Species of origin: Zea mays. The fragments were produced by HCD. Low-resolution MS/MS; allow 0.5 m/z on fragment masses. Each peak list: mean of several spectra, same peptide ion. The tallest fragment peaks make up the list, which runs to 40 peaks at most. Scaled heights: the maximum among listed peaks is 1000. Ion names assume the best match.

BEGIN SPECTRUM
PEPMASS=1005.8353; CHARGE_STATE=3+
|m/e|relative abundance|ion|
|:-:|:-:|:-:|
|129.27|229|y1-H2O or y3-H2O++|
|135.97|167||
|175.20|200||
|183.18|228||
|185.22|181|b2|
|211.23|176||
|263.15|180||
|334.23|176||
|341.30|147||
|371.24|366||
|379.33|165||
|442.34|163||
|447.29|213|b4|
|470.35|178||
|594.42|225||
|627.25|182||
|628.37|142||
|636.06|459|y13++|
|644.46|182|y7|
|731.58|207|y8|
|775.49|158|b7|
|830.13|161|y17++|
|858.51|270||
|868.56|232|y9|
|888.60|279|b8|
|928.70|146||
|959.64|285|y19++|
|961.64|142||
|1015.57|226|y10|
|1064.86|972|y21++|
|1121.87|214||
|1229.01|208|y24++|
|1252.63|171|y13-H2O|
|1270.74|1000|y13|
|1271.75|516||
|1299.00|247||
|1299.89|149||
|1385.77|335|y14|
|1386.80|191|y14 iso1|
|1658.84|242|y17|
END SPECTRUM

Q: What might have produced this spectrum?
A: {"LAM(ox)DLTNLPIC(cam)VSSVDPSAFHSAVQAGAK": 0.99}

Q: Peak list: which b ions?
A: b2, b4, b7 and b8.